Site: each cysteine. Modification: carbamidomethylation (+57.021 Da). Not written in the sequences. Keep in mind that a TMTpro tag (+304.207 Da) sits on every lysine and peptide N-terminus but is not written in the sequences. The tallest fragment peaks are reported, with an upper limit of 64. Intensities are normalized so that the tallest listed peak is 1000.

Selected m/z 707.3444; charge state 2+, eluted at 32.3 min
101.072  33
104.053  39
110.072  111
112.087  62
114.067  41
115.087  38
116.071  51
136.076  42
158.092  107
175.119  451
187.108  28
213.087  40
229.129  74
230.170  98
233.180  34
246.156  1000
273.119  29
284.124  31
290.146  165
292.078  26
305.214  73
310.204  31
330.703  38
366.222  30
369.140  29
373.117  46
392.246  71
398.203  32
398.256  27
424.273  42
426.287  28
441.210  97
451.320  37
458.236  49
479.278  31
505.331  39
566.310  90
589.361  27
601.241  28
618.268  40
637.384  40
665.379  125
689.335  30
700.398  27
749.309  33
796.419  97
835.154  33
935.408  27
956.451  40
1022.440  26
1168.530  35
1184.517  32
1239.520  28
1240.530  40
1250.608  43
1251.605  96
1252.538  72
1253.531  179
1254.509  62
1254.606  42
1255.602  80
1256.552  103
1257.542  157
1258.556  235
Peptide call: SSSVMCPDAR (very strong, 99%)
Molecular formula: C50[13C]7H97N15[15N]2O20S2
Calculated mass: 1412.6713 Da
Precursor error: +2.1 ppm
Share of listed intensity explained: 55%
Bonds covered: 8 of 9
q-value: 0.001
Taxon: Homo sapiens
Neutral mass: 1412.674 Da
Cleavage: one end was not made by the enzyme
Residues the ladder does not order: P7-D8
Fragment matches:
101.072  33 n/a
104.053  39 imm M
110.072  111 n/a
112.087  62 imm R-NH3
114.067  41 n/a
115.087  38 n/a
116.071  51 n/a
136.076  42 n/a
158.092  107 y1-NH3
175.119  451 y1
187.108  28 int. SV
213.087  40 int. PD
229.129  74 y2-NH3
230.170  98 n/a
233.180  34 n/a
246.156  1000 y2
273.119  29 n/a
284.124  31 int. PDA
290.146  165 n/a
292.078  26 int. MC
305.214  73 cleaved tag
310.204  31 n/a
330.703  38 n/a
366.222  30 n/a
369.140  29 n/a
373.117  46 int. CPD
392.246  71 b1
398.203  32 n/a
398.256  27 n/a
424.273  42 n/a
426.287  28 n/a
441.210  97 y4-NH3
451.320  37 n/a
458.236  49 y4
479.278  31 b2
505.331  39 n/a
566.310  90 b3
589.361  27 n/a
601.241  28 y5-NH3
618.268  40 y5
637.384  40 a4
665.379  125 b4
689.335  30 n/a
700.398  27 n/a
749.309  33 y6
796.419  97 b5
835.154  33 n/a
935.408  27 y8
956.451  40 b6
1022.440  26 y9
1168.530  35 b8
1184.517  32 n/a
1239.520  28 n/a
1240.530  40 n/a
1250.608  43 n/a
1251.605  96 n/a
1252.538  72 n/a
1253.531  179 n/a
1254.509  62 n/a
1254.606  42 n/a
1255.602  80 n/a
1256.552  103 n/a
1257.542  157 n/a
1258.556  235 n/a

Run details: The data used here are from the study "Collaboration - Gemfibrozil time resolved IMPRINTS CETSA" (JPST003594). Taxon: Homo sapiens. Conditions of this sample: strain: PC3; fraction: 5. Digestion protease: trypsin. Instrument used: Q Exactive. Fragmentation used: HCD.